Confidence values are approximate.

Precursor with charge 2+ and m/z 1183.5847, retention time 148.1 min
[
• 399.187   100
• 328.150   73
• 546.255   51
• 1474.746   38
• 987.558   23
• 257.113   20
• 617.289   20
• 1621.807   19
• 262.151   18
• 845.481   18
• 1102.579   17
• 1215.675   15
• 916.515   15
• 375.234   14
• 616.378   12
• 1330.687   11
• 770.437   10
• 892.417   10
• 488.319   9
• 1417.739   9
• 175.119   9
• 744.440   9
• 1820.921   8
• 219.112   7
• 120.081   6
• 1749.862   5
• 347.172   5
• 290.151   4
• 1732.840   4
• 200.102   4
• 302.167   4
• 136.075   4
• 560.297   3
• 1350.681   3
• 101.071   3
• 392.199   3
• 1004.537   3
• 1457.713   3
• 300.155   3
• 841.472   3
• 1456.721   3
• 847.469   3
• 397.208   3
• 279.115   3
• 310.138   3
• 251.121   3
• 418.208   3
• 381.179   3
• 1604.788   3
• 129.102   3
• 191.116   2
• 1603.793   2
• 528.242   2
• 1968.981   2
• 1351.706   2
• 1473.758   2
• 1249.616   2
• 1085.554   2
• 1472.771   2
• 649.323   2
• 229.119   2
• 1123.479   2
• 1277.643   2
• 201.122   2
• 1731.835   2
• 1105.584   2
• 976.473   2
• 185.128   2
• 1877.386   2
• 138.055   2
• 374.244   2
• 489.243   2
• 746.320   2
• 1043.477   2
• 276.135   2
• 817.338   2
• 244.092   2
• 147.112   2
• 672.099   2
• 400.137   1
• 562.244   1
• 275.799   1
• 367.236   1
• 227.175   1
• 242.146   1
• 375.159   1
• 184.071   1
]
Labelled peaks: {"imm. Q": 101.071, "imm. F": 120.081, "y1": 175.119, "internal-AF-28": 191.116, "internal-AQ": 200.102, "internal-LS": 201.122, "internal-AF": 219.112, "internal-LL": 227.175, "a2": 229.119, "b2": 257.113, "y2": 262.151, "internal-QF": 276.135, "internal-AAF": 290.151, "a3": 300.155, "b3-18": 310.138, "b3": 328.150, "internal-FAQ": 347.172, "y3": 375.234, "b4-18": 381.179, "b4": 399.187, "internal-AFAQ": 418.208, "y4": 488.319, "b5-18": 528.242, "b5": 546.255, "y5": 616.378, "b6": 617.289, "y6": 744.440, "y7": 845.481, "b8": 892.417, "y8": 916.515, "y9": 987.558, "y10-17": 1085.554, "y10": 1102.579, "y11": 1215.675, "y12": 1330.687, "y13": 1417.739, "y14-18": 1456.721, "y14-17": 1457.713, "y14": 1474.746, "y15-18": 1603.793, "y15-17": 1604.788, "y15": 1621.807, "y16-17": 1732.840, "y16": 1749.862, "y17": 1820.921}
Sequences that fit:
* [Formyl]-EVAAFAQFGSDLDAATQQLLSR (prob. 0.90)
Mods: formylation on the N-terminus
Chemical formula: C103H160N28O36
Calculated monoisotopic mass: 2365.1550 Da
Precursor error: -0.1 ppm
Cleavages seen: 20 of 21
Source protein: ATP synthase F(1) complex subunit alpha, mitochondrial (Atp5f1a, Q03265)
Protein's organism: Mus musculus
Measured neutral mass: 2365.155 Da
Order taken from the database: E1-V2

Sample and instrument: Organism of origin: Mus musculus. Recorded for this sample: genotype: wild type; material: heart; extract: integral membrane fraction (carbonate-extracted); time: adult. Protease: trypsin.